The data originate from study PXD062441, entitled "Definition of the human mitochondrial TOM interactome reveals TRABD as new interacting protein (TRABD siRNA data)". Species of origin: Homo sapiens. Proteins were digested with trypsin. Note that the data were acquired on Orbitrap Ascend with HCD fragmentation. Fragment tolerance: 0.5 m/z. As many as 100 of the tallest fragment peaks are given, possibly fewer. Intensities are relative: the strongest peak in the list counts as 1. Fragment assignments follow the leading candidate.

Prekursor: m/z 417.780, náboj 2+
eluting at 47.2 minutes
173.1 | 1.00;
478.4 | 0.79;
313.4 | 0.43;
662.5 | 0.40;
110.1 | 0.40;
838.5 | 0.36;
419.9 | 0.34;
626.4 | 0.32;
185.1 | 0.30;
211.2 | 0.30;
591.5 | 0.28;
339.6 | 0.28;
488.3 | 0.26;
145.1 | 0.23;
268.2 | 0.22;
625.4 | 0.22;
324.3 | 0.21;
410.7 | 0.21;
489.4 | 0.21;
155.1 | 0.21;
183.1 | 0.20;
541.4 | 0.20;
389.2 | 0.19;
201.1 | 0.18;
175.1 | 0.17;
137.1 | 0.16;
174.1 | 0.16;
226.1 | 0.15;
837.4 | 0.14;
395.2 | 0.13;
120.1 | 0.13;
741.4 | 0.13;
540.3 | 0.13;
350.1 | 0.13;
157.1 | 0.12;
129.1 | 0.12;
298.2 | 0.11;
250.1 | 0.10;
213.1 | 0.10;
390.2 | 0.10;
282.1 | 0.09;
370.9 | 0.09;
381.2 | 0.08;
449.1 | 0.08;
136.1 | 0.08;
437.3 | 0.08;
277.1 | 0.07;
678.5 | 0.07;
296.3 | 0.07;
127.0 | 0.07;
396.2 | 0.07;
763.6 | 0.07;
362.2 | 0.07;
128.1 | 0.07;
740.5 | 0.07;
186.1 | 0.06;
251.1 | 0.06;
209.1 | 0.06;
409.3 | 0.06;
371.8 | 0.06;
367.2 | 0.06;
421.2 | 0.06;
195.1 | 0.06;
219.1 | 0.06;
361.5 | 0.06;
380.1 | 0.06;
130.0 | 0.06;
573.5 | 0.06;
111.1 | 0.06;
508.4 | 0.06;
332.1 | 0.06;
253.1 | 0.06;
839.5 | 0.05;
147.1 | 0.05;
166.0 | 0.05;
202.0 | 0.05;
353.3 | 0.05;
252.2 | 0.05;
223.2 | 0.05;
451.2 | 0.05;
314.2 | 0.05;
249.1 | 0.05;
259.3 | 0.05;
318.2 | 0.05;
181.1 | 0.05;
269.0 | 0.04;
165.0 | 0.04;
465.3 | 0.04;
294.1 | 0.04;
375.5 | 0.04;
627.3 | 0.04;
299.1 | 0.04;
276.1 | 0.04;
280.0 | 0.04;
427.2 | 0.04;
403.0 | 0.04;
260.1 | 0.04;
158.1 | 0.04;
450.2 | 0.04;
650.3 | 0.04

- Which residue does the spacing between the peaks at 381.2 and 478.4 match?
  The interval measures 97.2 and matches proline (P), residue mass 97.1.

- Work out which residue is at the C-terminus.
  K, that is, lysine.

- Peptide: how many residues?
  A total of 8 residues.

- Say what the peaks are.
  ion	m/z
y1-H2O	137.1
a2	145.1
y1 or b2-H2O	155.1
b2	173.1
b3-H2O	226.1
y2-H2O	250.1
y2	268.2
y3	381.2
y4	478.4
y5	591.5
y6	662.5
y7	763.6

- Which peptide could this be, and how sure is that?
  ATALPLLK(+8.01) (prob. 99%)

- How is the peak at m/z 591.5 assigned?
  The ion y5 accounts for m/z 591.5: the last 5 residues (LPLLK), charge 1+.

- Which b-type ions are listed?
  b2.

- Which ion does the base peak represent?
  The peak at m/z 173.1 comes from b2, that is, the first 2 residues (AT), charge 1+.